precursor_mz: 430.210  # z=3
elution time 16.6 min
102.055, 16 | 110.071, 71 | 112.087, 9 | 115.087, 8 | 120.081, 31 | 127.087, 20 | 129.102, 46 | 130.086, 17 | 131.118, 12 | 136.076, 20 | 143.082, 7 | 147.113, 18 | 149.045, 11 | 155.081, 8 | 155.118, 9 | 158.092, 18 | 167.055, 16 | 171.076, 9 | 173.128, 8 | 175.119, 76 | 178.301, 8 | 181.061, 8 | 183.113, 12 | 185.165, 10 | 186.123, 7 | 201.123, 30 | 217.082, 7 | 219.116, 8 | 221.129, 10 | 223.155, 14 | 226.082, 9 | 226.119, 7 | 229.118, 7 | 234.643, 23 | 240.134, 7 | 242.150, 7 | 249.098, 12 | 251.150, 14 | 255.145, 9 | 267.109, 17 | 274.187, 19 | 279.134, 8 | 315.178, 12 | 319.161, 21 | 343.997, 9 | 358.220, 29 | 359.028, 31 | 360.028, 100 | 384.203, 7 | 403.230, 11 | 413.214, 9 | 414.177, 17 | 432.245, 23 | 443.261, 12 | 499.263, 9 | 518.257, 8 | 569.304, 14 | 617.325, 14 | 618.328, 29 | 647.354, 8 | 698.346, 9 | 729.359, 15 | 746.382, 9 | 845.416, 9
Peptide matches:
* VENTFEHIGDK (prob. 0.99)
PTMs: none | Calculated monoisotopic mass: 1287.6095 Da | Explained intensity: 30% | Backbone bonds with an ion: 7 of 10 | Protein match: Uncharacterized protein (O3P69_001534, A0AAW0UY49) | Organism: Scylla paramamosain | Order not shown by the fragments: V1-E2, N3-T4, G9-D10
Explained peaks:
| m/z | ion |
|---|---|
| 147.113 | y1 |
| 319.161 | y3 |
| 432.245 | y4 |
| 569.304 | y5 |
| 698.346 | y6 |
| 845.416 | y7 |
| 229.118 | b2 |
| 129.102 | y1-H2O |
| 130.086 | y1-NH3 |
| 201.123 | a2 |
| 414.177 | FEH internal |
| 102.055 | imm. E |
| 110.071 | imm. H |
| 120.081 | imm. F |

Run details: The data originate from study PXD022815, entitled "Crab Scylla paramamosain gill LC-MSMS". Organism: Scylla paramamosain. Digestion was done with trypsin. The spectra come from Orbitrap Fusion Lumos, and fragmentation was by HCD.